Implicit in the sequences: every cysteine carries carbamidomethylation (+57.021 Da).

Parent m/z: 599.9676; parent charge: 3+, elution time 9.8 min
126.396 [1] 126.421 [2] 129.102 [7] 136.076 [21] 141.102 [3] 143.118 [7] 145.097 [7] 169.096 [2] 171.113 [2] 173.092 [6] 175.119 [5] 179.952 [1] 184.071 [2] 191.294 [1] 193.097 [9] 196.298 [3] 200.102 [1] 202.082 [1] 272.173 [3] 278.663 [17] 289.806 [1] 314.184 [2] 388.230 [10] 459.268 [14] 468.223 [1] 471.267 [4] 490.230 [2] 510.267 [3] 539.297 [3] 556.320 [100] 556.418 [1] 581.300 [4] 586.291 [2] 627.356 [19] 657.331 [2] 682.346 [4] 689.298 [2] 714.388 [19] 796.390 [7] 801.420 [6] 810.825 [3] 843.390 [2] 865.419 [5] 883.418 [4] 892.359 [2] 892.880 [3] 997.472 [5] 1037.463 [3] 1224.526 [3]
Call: GLTTHATGGSNSSAPAGGVR
ID confidence: 0.99
Next best: n/a
Mods: none | Formula: C72H120N26O28 | Share of listed intensity explained: 77% | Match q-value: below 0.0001 | Protein match: EDE1 protein (SMACR_08160, A0A8S8ZCT8) | Organism: Sordaria macrospora | Neutral mass: 1796.881 Da | Order not fixed by the main ion series: G1-L2, T3-H5, G17-V19
Matched peaks:
126.396 [1](unassigned) 126.421 [2](unassigned) 129.102 [7](unassigned) 136.076 [21](unassigned) 141.102 [3](internal AP-CO) 143.118 [7](a2) 145.097 [7](internal AT-CO) 169.096 [2](internal AP) 171.113 [2](b2) 173.092 [6](internal AT) 175.119 [5](y1) 179.952 [1](unassigned) 184.071 [2](internal SN-H2O) 191.294 [1](unassigned) 193.097 [9](unassigned) 196.298 [3](unassigned) 200.102 [1](unassigned) 202.082 [1](internal SN) 272.173 [3](unassigned) 278.663 [17](y6²⁺) 289.806 [1](unassigned) 314.184 [2](y7²⁺) 388.230 [10](y4) 459.268 [14](y5) 468.223 [1](unassigned) 471.267 [4](unassigned) 490.230 [2](b11-H2O²⁺) 510.267 [3](b5) 539.297 [3](y6-NH3) 556.320 [100](y6) 556.418 [1](unassigned) 581.300 [4](b6) 586.291 [2](unassigned) 627.356 [19](y7) 657.331 [2](unassigned) 682.346 [4](b7) 689.298 [2](unassigned) 714.388 [19](y8) 796.390 [7](b9) 801.420 [6](y9) 810.825 [3](unassigned) 843.390 [2](unassigned) 865.419 [5](b10-H2O) 883.418 [4](b10) 892.359 [2](unassigned) 892.880 [3](unassigned) 997.472 [5](b11) 1037.463 [3](unassigned) 1224.526 [3](unassigned)

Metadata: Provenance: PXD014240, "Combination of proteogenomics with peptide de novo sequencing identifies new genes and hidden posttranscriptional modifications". organism=Sordaria macrospora. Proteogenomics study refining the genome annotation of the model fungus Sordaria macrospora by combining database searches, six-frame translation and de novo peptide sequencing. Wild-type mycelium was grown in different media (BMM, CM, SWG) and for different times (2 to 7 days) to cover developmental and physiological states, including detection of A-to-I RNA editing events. Experimental condition: strain: R19027 (wild type); genotype: wild type; genome: PRJNA391581; material: mycelium; time: 7 days; medium: BMM liquid medium; method: trypsin digestion, pH 8. The protease used was trypsin.